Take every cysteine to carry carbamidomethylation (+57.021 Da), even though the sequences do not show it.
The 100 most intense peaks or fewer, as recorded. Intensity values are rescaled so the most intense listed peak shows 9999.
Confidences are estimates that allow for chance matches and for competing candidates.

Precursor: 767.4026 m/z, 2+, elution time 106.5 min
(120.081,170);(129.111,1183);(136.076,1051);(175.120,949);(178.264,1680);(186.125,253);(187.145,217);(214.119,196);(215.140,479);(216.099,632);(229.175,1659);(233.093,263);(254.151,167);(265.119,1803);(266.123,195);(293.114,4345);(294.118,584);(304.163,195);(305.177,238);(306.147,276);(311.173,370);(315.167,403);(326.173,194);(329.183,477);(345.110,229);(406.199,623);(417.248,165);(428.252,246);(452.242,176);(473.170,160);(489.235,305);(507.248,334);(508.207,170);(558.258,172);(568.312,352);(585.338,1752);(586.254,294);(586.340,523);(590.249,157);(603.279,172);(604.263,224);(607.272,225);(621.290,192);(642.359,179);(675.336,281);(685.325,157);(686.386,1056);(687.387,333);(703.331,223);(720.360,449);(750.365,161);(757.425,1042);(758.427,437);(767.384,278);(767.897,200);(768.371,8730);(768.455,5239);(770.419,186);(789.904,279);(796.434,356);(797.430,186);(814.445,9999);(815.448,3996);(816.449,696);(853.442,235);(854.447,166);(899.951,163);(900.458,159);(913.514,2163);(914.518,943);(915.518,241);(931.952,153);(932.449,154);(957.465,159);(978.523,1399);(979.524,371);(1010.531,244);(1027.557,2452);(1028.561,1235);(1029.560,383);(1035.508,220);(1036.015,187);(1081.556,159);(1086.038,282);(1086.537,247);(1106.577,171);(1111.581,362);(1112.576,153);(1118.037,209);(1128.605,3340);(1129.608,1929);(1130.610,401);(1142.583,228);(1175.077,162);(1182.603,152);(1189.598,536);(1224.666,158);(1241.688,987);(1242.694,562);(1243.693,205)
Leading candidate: YEITNVGATPALER
P(correct): 0.99
Elemental formula: C67H108N18O23
Calculated monoisotopic mass: 1532.7835 Da
Precursor mass error: +4.7 ppm
Matched intensity: 64%
Bond coverage: 11 of 13
From protein: Phosphonate metabolism protein (phnM2, Q2KA47)
Order taken from the database: Y1-E2, P10-A11
Peaks accounted for:
ion	m/z
y8	814.445
b2	293.114
y8 M+1	815.448
y11	1128.605
y10	1027.557
y9	913.514
y11 M+1	1129.608
a2	265.119
y5	585.338
y10 M+1	1028.561
y6	686.386
immonium Y	136.076
y7	757.425
y12	1241.688
y1	175.120
y9 M+1	914.518
y8 M+2	816.449
int TN	216.099
b3	406.199
b2 M+1	294.118
y12 M+1	1242.694
y5 M+1	586.340
int IT	215.140
int ITN	329.183
b6	720.360
y7 M+1	758.427
int TNV	315.167
y11 M+2	1130.610
y10 M+2	1029.560
int ITN-H2O	311.173
y11-NH3	1111.581
y8-H2O	796.434
y5-NH3	568.312
b4	507.248
y6 M+1	687.387
b4-H2O	489.235
int NV-CO	186.125
int ITNV	428.252
y10-NH3	1010.531
y9 M+2	915.518
b5-NH3	604.263
b6-NH3	703.331
int IT-CO	187.145
y12 M+2	1243.693
int NV	214.119
a2 M+1	266.123
y2	304.163
b5	621.290
b5-H2O	603.279
y3	417.248
y12-NH3	1224.666
y11-NH3 M+1	1112.576

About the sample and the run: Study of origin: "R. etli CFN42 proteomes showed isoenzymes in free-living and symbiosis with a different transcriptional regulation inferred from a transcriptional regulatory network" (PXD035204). The biological material was derived from Rhizobium etli CFN 42. enzyme=trypsin. Precursors were fragmented using HCD; instrument: LTQ.